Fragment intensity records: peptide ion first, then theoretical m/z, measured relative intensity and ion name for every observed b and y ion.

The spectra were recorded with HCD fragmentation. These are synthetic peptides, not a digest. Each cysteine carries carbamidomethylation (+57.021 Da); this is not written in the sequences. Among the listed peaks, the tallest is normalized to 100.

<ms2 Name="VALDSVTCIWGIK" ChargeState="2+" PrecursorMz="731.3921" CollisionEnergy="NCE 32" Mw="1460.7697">
<productMz>877.460 171.113 1178.587 1063.560 503.298 317.218 776.412 976.528 1291.672 147.113 616.382 399.224 284.197 1362.709 486.256 260.197 439.234 846.403</productMz>
<I>100 87 72 56 49 28 28 28 27 15 14 12 10 9 7 4 2 1</I>
<ann>"y_7" "b_2" "y_10" "y_9" "y_4" "y_3" "y_6" "y_8" "y_11" "y_1" "y_5" "b_4" "b_3" "y_12" "b_5" "y_2" "y_7^2+" "b_8"</ann>
</ms2>

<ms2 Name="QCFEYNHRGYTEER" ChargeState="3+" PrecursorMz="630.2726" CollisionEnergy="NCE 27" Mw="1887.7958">
<productMz>800.861 662.805 727.326 304.162 581.273 880.876 534.252 289.096 524.252 175.119 455.723 754.337 793.328</productMz>
<I>100 55 45 27 23 23 18 14 14 9 9 5 5</I>
<ann>"y_12^2+" "y_10^2+" "y_11^2+" "y_2" "y_9^2+" "y_13^2+" "y_4" "b_2" "y_8^2+" "y_1" "y_7^2+" "y_6" "b_12^2+"</ann>
</ms2>

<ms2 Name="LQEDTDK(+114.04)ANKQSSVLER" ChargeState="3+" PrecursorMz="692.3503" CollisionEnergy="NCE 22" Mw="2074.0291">
<productMz>917.451 242.150 852.929 795.416 690.378 981.480 371.193 687.378 818.437 744.892 473.769 486.219 603.346 629.307 702.294 736.852 175.119 417.246 530.791 566.309 944.432</productMz>
<I>100 24 16 8 6 6 5 5 4 3 2 2 2 2 2 2 1 1 1 1 1</I>
<ann>"y_15^2+" "b_2" "y_14^2+" "y_13^2+" "y_6" "y_16^2+" "b_3" "y_11^2+" "y_7" "y_12^2+" "y_8^2+" "b_4" "y_5" "b_10^2+" "b_6" "b_12^2+" "y_1" "y_3" "y_9^2+" "y_10^2+" "b_7"</ann>
</ms2>

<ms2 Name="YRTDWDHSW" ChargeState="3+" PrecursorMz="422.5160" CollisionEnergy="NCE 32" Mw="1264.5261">
<productMz>536.246 837.353 320.172 544.215 205.097 292.129 429.188 421.219 268.627 487.709 730.294 551.739 531.225 722.326 365.651</productMz>
<I>100 36 25 24 21 14 14 11 9 9 8 6 5 3 2</I>
<ann>"b_4" "b_6" "b_2" "y_4" "y_1" "y_2" "y_3" "b_3" "b_4^2+" "b_7^2+" "y_5" "y_8^2+" "b_8^2+" "b_5" "y_5^2+"</ann>
</ms2>

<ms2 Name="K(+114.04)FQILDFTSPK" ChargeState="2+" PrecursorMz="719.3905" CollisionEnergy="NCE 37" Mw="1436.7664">
<productMz>244.166 807.425 331.198 579.314 920.509 1048.567 518.272 694.341 1195.636 432.245 390.214 147.113 631.356 859.467 744.440 1006.536</productMz>
<I>100 51 49 41 40 36 32 31 24 23 22 17 11 5 3 1</I>
<ann>"y_2" "y_7" "y_3" "y_5" "y_8" "y_9" "b_3" "y_6" "y_10" "y_4" "b_2" "y_1" "b_4" "b_6" "b_5" "b_7"</ann>
</ms2>

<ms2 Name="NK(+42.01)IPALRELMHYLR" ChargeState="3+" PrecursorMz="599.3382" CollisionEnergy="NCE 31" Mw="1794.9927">
<productMz>699.887 756.429 285.156 398.240 841.482 175.119 588.325 651.361 719.366</productMz>
<I>100 43 23 6 3 2 2 2 2</I>
<ann>"y_11^2+" "y_12^2+" "b_2" "b_3" "y_13^2+" "y_1" "y_4" "y_10^2+" "y_5"</ann>
</ms2>

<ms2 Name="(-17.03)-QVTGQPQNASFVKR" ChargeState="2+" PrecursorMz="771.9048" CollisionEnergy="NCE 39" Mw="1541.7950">
<productMz>1046.574 312.155 175.119 821.463 636.383 707.420 369.177 949.521 303.214 523.791 402.282 549.351 211.108 475.264 497.235 1231.654</productMz>
<I>100 50 45 36 23 21 17 16 14 13 10 10 8 2 2 2</I>
<ann>"y_9" "b_3" "y_1" "y_7" "y_5" "y_6" "b_4" "y_8" "y_2" "y_9^2+" "y_3" "y_4" "b_2" "y_8^2+" "b_5" "y_11"</ann>
</ms2>

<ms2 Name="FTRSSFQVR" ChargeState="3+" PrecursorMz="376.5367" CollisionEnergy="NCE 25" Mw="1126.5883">
<productMz>490.767 402.246 274.187 440.243 579.289 175.119 549.314 726.357 275.161 723.378 249.123 290.148 405.224 492.257 636.346</productMz>
<I>100 31 17 17 17 8 6 5 2 2 1 1 1 1 1</I>
<ann>"y_8^2+" "y_3" "y_2" "y_7^2+" "b_5" "y_1" "y_4" "b_6" "y_4^2+" "y_6" "b_2" "b_5^2+" "b_3" "b_4" "y_5"</ann>
</ms2>